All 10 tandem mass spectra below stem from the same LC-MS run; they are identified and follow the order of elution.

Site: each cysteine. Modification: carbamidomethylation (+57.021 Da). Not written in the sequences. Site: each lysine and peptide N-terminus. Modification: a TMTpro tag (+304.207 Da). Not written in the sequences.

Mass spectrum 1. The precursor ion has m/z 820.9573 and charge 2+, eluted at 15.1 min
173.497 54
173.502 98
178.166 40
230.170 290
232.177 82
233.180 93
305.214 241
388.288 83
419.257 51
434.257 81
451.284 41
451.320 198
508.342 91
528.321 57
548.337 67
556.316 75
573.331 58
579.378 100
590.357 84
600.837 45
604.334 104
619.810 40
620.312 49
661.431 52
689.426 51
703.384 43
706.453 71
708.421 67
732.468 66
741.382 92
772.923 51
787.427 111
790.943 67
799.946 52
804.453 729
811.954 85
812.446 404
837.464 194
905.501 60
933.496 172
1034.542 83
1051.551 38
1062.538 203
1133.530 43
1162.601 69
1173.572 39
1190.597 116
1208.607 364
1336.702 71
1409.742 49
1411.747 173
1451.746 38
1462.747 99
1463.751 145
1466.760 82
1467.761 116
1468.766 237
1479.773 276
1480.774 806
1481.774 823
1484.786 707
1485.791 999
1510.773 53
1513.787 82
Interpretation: ERVDEEQK
Certainty: near certain
Not ruled out: none close
Modifications: only the fixed ones; Precursor error: -1.6 ppm; Backbone bonds with an ion: 7 of 7; Residues whose order the peaks leave open: none
Peaks accounted for: 305.214 [whole tag] | 434.257 [b1] | 451.320 [y1] | 573.331 [b2-17] | 579.378 [y2] | 590.357 [b2] | 604.334 [y7^2] | 661.431 [a3] | 689.426 [b3] | 708.421 [y3] | 787.427 [b4-17] | 804.453 [b4] | 811.954 [prec-18^2] | 812.446 [prec-17^2] | 837.464 [y4] | 905.501 [a5] | 933.496 [b5] | 1034.542 [y6-17] | 1051.551 [y6] | 1062.538 [b6] | 1162.601 [a7] | 1173.572 [b7-17] | 1190.597 [b7]

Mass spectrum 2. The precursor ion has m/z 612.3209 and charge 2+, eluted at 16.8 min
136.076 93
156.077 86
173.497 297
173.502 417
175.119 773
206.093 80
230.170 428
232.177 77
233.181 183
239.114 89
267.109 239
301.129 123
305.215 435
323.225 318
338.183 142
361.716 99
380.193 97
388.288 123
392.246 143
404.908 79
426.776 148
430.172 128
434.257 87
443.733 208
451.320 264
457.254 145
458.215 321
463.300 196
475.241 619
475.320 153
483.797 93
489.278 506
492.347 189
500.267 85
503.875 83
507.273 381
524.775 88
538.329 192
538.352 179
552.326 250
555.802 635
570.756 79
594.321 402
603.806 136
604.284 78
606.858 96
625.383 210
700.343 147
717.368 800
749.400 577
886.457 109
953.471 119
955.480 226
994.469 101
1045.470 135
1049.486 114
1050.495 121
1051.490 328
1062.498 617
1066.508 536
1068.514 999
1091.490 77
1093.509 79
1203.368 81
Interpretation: SDIEHYR
Certainty: near certain
Not ruled out: none close
Modifications: only the fixed ones; Precursor error: +0.5 ppm; Backbone bonds with an ion: 6 of 6; Residues whose order the peaks leave open: none
Peaks accounted for: 136.076 [imm. Y] | 175.119 [y1] | 305.215 [whole tag] | 338.183 [y2] | 380.193 [IEH internal] | 392.246 [b1] | 430.172 [EHY internal] | 443.733 [b5^2] | 458.215 [y3-17] | 475.241 [y3] | 507.273 [b2] | 603.806 [prec-17^2] | 604.284 [y4] | 700.343 [y5-17] | 717.368 [y5] | 749.400 [b4] | 886.457 [b5]

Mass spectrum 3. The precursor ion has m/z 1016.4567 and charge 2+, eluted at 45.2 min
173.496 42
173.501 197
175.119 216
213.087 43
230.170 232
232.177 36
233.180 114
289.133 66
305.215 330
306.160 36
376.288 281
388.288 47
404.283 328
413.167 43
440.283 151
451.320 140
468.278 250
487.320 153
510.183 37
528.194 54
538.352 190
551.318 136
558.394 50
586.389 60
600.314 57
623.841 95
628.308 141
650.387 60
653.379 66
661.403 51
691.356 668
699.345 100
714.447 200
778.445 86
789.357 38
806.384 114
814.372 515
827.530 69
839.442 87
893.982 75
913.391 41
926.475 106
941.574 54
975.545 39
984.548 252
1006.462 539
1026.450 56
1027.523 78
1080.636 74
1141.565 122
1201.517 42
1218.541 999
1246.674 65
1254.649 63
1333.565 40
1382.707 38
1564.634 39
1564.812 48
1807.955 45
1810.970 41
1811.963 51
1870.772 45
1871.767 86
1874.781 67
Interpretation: YCADPDAEDASNIMR
Certainty: near certain
Not ruled out: none close
Modifications: only the fixed ones; Precursor error: -0.5 ppm; Backbone bonds with an ion: 9 of 14; Residues whose order the peaks leave open: P5-D6, A7-E8, A10-I13
Peaks accounted for: 175.119 [y1] | 213.087 [DP internal] | 289.133 [y2-17] | 305.215 [whole tag] | 306.160 [y2] | 413.167 [PDAE internal] | 440.283 [a1] | 468.278 [b1] | 528.194 [PDAED internal] | 600.314 [a2] | 628.308 [b2] | 691.356 [y6] | 699.345 [b3] | 789.357 [y7-17] | 806.384 [y7] | 814.372 [b4] | 1006.462 [y9] | 1026.450 [b6] | 1201.517 [y11-17] | 1218.541 [y11] | 1333.565 [y12] | 1564.634 [y14]

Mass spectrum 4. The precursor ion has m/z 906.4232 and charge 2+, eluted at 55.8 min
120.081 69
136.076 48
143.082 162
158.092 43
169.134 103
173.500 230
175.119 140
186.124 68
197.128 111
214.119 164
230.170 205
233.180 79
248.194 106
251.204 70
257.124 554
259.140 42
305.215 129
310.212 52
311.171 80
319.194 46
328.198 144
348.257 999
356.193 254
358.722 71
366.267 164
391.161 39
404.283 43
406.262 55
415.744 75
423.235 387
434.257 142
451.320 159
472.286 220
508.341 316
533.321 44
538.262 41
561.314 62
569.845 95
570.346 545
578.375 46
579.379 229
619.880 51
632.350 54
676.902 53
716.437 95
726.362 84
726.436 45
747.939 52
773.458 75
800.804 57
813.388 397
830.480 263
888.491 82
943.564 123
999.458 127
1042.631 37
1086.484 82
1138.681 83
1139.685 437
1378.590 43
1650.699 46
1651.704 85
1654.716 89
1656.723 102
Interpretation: EYETGDFQDFTR
Certainty: near certain
Not ruled out: none close
Modifications: only the fixed ones; Precursor error: -0.9 ppm; Backbone bonds with an ion: 6 of 11; Protein: Synergin, gamma (Synrg, A0A0G2JZ76); Protein's organism: Rattus norvegicus; Residues whose order the peaks leave open: Y2-E3, T4-D6, F7-Q8, F10-T11
Peaks accounted for: 120.081 [imm. F] | 136.076 [imm. Y] | 158.092 [y1-17] | 175.119 [y1] | 259.140 [y2-17] | 305.215 [whole tag] | 406.262 [a1] | 423.235 [y3] | 434.257 [b1] | 538.262 [y4] | 726.362 [b3] | 813.388 [y6] | 999.458 [b6] | 1086.484 [y9] | 1378.590 [y11]

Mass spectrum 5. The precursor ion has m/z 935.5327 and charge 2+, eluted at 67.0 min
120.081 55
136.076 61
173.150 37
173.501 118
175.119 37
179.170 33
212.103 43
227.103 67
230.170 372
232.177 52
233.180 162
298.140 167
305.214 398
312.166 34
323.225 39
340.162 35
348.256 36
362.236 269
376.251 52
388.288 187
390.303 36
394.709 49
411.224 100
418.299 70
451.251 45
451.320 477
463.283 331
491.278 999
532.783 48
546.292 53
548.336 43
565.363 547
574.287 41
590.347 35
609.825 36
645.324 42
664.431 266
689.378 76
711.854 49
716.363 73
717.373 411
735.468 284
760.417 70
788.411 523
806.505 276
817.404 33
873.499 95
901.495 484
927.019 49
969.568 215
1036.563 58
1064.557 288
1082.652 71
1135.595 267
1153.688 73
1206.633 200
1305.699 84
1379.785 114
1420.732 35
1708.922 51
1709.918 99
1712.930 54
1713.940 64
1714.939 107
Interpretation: GEPEALYAAVNK
Certainty: near certain
Not ruled out: none close
Modifications: only the fixed ones; Precursor error: +0.8 ppm; Backbone bonds with an ion: 10 of 11; Protein: Intersectin 2 (Itsn2, A0A8I6A8K6); Protein's organism: Rattus norvegicus; Residues whose order the peaks leave open: P3-E4
Peaks accounted for: 136.076 [imm. Y] | 227.103 [EP internal] | 298.140 [PEA internal] | 305.214 [whole tag] | 362.236 [b1] | 411.224 [PEAL internal] | 451.320 [y1] | 463.283 [a2] | 491.278 [b2] | 548.336 [y2-17] | 565.363 [y2] | 574.287 [PEALY internal] | 645.324 [PEALYA internal] | 664.431 [y3] | 689.378 [a4] | 717.373 [b4] | 735.468 [y4] | 760.417 [a5] | 788.411 [b5] | 806.505 [y5] | 873.499 [a6] | 901.495 [b6] | 927.019 [prec-17^2] | 969.568 [y6] | 1036.563 [a7] | 1064.557 [b7] | 1082.652 [y7] | 1135.595 [b8] | 1153.688 [y8] | 1206.633 [b9] | 1305.699 [b10] | 1379.785 [y10]

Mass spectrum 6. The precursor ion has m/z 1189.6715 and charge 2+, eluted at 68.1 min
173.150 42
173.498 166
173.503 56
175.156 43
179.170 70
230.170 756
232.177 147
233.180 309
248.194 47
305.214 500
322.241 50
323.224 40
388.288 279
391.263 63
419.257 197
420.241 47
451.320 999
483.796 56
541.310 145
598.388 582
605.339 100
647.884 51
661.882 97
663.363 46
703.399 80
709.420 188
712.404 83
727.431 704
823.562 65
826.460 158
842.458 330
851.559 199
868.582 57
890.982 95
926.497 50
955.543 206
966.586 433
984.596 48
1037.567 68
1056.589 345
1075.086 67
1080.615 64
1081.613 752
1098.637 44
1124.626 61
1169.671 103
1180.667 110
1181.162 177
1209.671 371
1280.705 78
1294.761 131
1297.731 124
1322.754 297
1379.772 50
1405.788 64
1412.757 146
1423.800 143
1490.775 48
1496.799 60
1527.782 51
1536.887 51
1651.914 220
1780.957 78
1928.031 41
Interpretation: NKDDQITLDEFK
Certainty: near certain
Not ruled out: none close
Modifications: only the fixed ones; Precursor error: -1.1 ppm; Backbone bonds with an ion: 11 of 11; Protein: Visinin-like protein 1 (Vsnl1, P62762); Protein's organism: Rattus norvegicus; Residues whose order the peaks leave open: none
Peaks accounted for: 305.214 [whole tag] | 391.263 [a1] | 419.257 [b1] | 451.320 [y1] | 598.388 [y2] | 661.882 [b6^2] | 663.363 [KDD internal] | 703.399 [b7-18^2] | 709.420 [y3-18] | 712.404 [b7^2] | 727.431 [y3] | 823.562 [a2] | 826.460 [b9^2] | 842.458 [y4] | 851.559 [b2] | 890.982 [b10^2] | 955.543 [y5] | 966.586 [b3] | 1056.589 [y6] | 1081.613 [b4] | 1169.671 [y7] | 1180.667 [prec-18^2] | 1181.162 [prec-17^2] | 1209.671 [b5] | 1280.705 [y8-17] | 1294.761 [a6] | 1297.731 [y8] | 1322.754 [b6] | 1405.788 [b7-18] | 1412.757 [y9] | 1423.800 [b7] | 1527.782 [y10] | 1536.887 [b8] | 1651.914 [b9] | 1780.957 [b10] | 1928.031 [b11]

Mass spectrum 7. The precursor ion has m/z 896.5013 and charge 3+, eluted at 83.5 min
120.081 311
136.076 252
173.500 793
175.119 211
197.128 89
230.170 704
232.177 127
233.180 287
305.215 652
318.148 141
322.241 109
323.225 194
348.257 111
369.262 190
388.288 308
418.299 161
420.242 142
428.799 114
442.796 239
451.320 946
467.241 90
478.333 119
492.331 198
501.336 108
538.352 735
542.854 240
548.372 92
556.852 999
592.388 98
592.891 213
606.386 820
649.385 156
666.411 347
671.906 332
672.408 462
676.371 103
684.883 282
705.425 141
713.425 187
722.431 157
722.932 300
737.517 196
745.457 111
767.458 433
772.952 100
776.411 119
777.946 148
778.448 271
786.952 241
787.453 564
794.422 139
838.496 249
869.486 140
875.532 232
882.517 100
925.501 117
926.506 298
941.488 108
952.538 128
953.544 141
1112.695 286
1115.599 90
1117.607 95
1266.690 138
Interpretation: KFVEVMTEYNATQSK
Certainty: near certain
Not ruled out: none close
Modifications: only the fixed ones; Precursor error: -0.0 ppm; Backbone bonds with an ion: 14 of 14; Protein: Syntaxin-1B (Stx1b, P61265); Protein's organism: Rattus norvegicus; Residues whose order the peaks leave open: none
Peaks accounted for: 120.081 [imm. F] | 136.076 [imm. Y] | 305.215 [whole tag] | 369.262 [b1^2] | 442.796 [b2^2] | 451.320 [y1] | 492.331 [b3^2] | 538.352 [y2] | 556.852 [b4^2] | 606.386 [b5^2] | 649.385 [y3-17] | 666.411 [y3] | 671.906 [b6^2] | 672.408 [b6^2 M+1] | 713.425 [b7-18^2] | 722.431 [b7^2] | 737.517 [b1] | 767.458 [y4] | 777.946 [b8-18^2] | 778.448 [b8-18^2 M+1] | 786.952 [b8^2] | 838.496 [y5] | 925.501 [b10^2] | 952.538 [y6] | 953.544 [y6 M+1] | 1112.695 [b4] | 1115.599 [y7]

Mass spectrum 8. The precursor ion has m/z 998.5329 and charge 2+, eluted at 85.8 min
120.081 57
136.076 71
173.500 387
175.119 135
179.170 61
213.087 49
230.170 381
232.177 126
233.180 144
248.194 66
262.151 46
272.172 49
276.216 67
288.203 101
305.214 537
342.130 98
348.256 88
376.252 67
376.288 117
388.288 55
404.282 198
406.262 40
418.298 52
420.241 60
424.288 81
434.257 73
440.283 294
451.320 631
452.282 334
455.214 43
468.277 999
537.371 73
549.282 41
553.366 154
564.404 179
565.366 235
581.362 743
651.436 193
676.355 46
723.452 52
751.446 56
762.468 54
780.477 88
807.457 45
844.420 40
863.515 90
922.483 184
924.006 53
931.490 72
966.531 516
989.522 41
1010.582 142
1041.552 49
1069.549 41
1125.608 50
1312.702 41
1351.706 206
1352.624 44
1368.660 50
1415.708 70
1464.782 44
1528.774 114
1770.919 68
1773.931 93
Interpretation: YLPEDFM[Oxidation]ESLK
Certainty: near certain
Not ruled out: none close
Modifications: oxidation on M7; Precursor error: -0.4 ppm; Backbone bonds with an ion: 9 of 10; Protein: Protein-tyrosine kinase 2-beta (Ptk2b, P70600); Protein's organism: Rattus norvegicus; Residues whose order the peaks leave open: P3-E4
Peaks accounted for: 120.081 [imm. F] | 136.076 [imm. Y] | 305.214 [whole tag] | 342.130 [PED internal] | 440.283 [a1] | 451.320 [y1] | 455.214 [LPED internal] | 468.277 [b1] | 553.366 [a2] | 564.404 [y2] | 581.362 [b2] | 651.436 [y3] | 762.468 [y4-18] | 780.477 [y4] | 807.457 [b4] | 863.515 [y5-64] | 922.483 [b5] | 966.531 [prec-64^2] | 989.522 [prec-18^2] | 1010.582 [y6-64] | 1041.552 [a6] | 1069.549 [b6] | 1125.608 [y7-64] | 1351.706 [y9-64] | 1368.660 [b9-64] | 1415.708 [y9] | 1464.782 [y10-64] | 1528.774 [y10]

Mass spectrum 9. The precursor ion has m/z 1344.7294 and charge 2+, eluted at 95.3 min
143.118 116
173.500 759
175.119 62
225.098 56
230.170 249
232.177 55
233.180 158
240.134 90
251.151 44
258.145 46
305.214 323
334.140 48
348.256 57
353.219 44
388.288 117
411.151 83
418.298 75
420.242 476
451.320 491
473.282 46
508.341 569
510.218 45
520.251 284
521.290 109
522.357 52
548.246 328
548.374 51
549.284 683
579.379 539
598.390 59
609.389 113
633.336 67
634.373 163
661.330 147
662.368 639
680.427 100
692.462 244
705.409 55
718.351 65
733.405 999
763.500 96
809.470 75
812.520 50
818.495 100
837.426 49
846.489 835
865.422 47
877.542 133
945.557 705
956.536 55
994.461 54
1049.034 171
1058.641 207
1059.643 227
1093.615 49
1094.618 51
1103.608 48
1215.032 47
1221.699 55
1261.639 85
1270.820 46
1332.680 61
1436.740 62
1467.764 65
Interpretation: DEIALVLYGTESTDNALAGK
Certainty: near certain
Not ruled out: none close
Modifications: only the fixed ones; Precursor error: -2.7 ppm; Backbone bonds with an ion: 15 of 19; Protein: X-ray repair cross complementing 5 (Xrcc5, A0ABK0LB79); Protein's organism: Rattus norvegicus; Residues whose order the peaks leave open: G9-S12, T13-D14
Peaks accounted for: 305.214 [whole tag] | 420.242 [b1] | 451.320 [y1] | 508.341 [y2] | 521.290 [a2] | 549.284 [b2] | 579.379 [y3] | 634.373 [a3] | 662.368 [b3] | 692.462 [y4] | 705.409 [a4] | 733.405 [b4] | 763.500 [y5] | 818.495 [a5] | 846.489 [b5] | 877.542 [y6] | 945.557 [b6] | 1058.641 [b7] | 1059.643 [b7 M+1] | 1093.615 [y8] | 1094.618 [y8 M+1] | 1221.699 [b8] | 1467.764 [y12]

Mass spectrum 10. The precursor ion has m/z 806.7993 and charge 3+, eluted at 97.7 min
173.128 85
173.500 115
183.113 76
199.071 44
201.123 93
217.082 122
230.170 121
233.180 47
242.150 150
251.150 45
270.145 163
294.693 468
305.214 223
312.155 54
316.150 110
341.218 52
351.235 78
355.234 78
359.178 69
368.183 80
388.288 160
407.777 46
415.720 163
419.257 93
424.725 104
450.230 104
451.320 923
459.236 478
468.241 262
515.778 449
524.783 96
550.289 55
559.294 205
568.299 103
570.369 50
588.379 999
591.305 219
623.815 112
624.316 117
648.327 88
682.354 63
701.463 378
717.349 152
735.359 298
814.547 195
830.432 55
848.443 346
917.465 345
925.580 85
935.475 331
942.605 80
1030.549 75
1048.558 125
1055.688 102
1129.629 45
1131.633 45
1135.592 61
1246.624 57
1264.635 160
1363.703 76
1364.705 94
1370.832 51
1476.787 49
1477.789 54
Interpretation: NGDGSLSISEVLQLLHK
Certainty: near certain
Not ruled out: none close
Modifications: only the fixed ones; Precursor error: -0.6 ppm; Backbone bonds with an ion: 15 of 16; Protein: Phosphoinositide phospholipase C (Plch2, A0A8I6GLE1); Protein's organism: Rattus norvegicus; Residues whose order the peaks leave open: G2-D3
Peaks accounted for: 173.128 [SL-28 internal] | 183.113 [SL-18 internal] | 199.071 [SE-18 internal] | 201.123 [SL internal] | 217.082 [SE internal] | 242.150 [LQ internal] | 251.150 [LH internal] | 294.693 [y2^2] | 305.214 [whole tag] | 316.150 [SEV internal] | 341.218 [VLQ internal] | 351.235 [y3^2] | 355.234 [LQL internal] | 407.777 [y4^2] | 419.257 [b1] | 451.320 [y1] | 570.369 [y2-18] | 588.379 [y2] | 591.305 [b3] | 648.327 [b4] | 701.463 [y3] | 717.349 [b5-18] | 735.359 [b5] | 814.547 [y4] | 830.432 [b6-18] | 848.443 [b6] | 917.465 [b7-18] | 925.580 [y5-17] | 935.475 [b7] | 942.605 [y5] | 1030.549 [b8-18] | 1048.558 [b8] | 1055.688 [y6] | 1135.592 [b9] | 1246.624 [b10-18] | 1264.635 [b10] | 1363.703 [b11] | 1364.705 [b11 M+1] | 1370.832 [y9] | 1476.787 [b12] | 1477.789 [b12 M+1]

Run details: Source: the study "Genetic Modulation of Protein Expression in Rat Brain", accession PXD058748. Organism: Rattus norvegicus. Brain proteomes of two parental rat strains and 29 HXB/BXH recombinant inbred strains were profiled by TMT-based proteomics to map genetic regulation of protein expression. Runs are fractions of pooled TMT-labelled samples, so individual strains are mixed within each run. The sample: material: whole brain. The proteins were cleaved with trypsin. Which instrument and fragmentation? Orbitrap Fusion and HCD.